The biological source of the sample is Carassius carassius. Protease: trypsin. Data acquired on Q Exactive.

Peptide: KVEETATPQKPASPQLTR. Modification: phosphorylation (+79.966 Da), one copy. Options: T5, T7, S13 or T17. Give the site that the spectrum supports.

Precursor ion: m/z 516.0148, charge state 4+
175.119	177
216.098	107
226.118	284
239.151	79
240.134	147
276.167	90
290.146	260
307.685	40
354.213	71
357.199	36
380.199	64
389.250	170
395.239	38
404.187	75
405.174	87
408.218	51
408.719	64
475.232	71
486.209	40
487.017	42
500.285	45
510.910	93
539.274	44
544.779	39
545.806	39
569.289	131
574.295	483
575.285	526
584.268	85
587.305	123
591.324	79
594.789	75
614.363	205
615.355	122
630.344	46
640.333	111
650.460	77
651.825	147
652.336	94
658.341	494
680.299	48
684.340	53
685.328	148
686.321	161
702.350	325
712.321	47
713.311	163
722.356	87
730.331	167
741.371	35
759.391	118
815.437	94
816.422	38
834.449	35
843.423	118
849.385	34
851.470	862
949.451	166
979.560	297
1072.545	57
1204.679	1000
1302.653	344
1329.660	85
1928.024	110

The ions y2 at 276.167, y3 at 389.250 and y5 at 614.363 fit S13 and not T17. Localization to S13 is in line with y11++ at 651.825, y8 at 949.451 and y11 at 1302.653; localization to T7 is not. Localization to S13 is in line with b6 at 658.341, y12++ at 702.350 and y11 at 1302.653; localization to T5 is not. KVEETATPQKPAS[+79.9663]PQLTR, modified at S13.

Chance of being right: 99%
Ions assigned: y11-H3PO4 at 1204.679, y8-H3PO4 at 851.470, b6 at 658.341, y11 at 1302.653, y12++ at 702.350, y9-H3PO4 at 979.560, internal PQ at 226.118, y5 at 614.363, y1 at 175.119, y3 at 389.250, y8 at 949.451, y11++ at 651.825, b5-H2O at 569.289, b5 at 587.305, b7 at 759.391, b6-H2O at 640.333, y2 at 276.167, y10-NH3++ at 594.789, y8++ at 475.232, internal PQK at 354.213, b7++ at 380.199, a6 at 630.344, y4-NH3 at 500.285, y9++ at 539.274, y5++ at 307.685, b7-H2O at 741.371